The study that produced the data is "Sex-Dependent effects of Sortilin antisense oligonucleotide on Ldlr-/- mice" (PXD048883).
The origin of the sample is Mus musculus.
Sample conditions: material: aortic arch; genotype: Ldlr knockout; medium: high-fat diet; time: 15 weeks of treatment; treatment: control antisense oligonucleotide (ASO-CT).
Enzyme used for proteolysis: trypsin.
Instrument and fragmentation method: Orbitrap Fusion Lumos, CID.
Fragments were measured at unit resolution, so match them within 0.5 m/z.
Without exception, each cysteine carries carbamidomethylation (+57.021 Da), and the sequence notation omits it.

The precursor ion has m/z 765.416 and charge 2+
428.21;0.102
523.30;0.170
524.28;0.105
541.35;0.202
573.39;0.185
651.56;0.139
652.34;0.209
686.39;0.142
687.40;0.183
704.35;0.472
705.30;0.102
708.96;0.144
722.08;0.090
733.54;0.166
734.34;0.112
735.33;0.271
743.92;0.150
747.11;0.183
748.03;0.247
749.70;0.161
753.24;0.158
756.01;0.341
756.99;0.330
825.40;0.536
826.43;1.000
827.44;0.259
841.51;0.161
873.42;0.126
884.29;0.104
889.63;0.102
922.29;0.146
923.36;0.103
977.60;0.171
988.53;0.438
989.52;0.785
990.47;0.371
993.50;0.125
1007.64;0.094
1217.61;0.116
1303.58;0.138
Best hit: LINSLYPEGQ[Deamidated]APVK
Confidence: highly likely
Close rivals: none found
Monoisotopic mass: 1528.8137 Da
Protein's organism: Mus musculus
Residues whose order the peaks leave open: N3-S4, P7-K14
Ions assigned: y(8) at 826.43; y(9) at 989.52; b(6) at 704.35; y(9) isotope at 990.47; p-18^2+ at 756.01; y(8) isotope at 827.44; y(12)^2+ at 652.34; b(5) at 541.35; b(6)-17 at 687.40; b(5)-18 at 523.30; y(13)^2+ at 708.96; b(6)-18 at 686.39; y(12) at 1303.58; b(4) at 428.21; b(6) isotope at 705.30